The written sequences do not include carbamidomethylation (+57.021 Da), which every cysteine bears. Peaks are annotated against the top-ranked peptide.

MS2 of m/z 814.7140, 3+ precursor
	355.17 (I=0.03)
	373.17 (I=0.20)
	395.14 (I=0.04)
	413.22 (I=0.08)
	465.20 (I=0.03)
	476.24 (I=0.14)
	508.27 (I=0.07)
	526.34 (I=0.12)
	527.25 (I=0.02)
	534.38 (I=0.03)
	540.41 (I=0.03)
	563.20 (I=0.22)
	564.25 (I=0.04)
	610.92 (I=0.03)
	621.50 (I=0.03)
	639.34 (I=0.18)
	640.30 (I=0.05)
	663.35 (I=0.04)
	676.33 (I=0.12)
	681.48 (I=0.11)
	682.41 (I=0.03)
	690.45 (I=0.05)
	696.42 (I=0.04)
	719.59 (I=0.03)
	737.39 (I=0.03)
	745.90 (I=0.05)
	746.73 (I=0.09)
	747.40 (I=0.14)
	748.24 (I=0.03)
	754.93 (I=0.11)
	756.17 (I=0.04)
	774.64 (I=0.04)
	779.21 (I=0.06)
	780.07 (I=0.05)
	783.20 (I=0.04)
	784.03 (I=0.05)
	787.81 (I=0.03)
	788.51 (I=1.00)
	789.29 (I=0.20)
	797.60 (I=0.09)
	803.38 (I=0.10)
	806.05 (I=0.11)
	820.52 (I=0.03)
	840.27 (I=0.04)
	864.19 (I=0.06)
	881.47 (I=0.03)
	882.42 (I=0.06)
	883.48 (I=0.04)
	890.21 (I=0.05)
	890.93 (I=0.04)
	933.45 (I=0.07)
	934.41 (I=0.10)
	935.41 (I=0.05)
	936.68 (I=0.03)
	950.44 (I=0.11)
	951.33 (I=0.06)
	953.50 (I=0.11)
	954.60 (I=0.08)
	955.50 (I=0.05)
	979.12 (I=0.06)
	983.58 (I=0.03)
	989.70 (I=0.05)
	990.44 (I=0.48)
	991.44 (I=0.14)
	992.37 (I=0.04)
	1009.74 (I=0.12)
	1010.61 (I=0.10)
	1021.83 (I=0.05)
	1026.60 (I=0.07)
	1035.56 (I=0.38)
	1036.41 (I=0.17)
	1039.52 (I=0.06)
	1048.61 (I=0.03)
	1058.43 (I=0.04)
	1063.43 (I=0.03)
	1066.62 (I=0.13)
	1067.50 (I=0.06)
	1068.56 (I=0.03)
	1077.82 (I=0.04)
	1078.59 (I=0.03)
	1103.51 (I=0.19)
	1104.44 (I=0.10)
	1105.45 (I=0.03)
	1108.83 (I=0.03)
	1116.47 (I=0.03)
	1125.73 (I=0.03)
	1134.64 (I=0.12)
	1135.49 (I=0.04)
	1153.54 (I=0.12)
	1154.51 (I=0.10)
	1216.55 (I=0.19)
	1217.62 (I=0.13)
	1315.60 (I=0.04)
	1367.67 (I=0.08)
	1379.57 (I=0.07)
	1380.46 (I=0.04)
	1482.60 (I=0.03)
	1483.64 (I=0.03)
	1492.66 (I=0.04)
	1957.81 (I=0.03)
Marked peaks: b_18++ at 1035.56, y_3 at 373.17, b_11 at 1216.55, b_11 iso1 at 1217.62, y_8 at 950.44, b_12-H2O++ at 681.48, y_7 at 803.38, b_13++ at 746.73, b_12 at 1379.57, y_8-NH3 at 933.45, b_17++ at 979.12, y_8 iso1 at 951.33, b_12++ at 690.45, b_12 iso1 at 1380.46, b_13 at 1492.66, b_5 at 534.38, b_6 at 621.50, y_17++ at 983.58, b_8-H2O at 881.47, y_9 at 1063.43, y_3-H2O at 355.17, b_14++ at 820.52
Best hit: ILSYGSDYDTTYIFSDDIPEK
Probability: 0.90
Chemical formula: C111H160N22O40; Calculated monoisotopic mass: 2441.1162 Da; Precursor error: +1.6 ppm; Share of listed intensity explained: 22%; Measured neutral mass: 2441.120 Da; Residues whose order the peaks leave open: I1-Y4, D7-T11, S15-D17, P19-K21

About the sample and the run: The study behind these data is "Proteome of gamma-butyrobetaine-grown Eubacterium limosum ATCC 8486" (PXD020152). Sample species: Eubacterium limosum. Digestion enzyme: trypsin. Instrument | Orbitrap Fusion. Fragment tolerance: 0.5 m/z.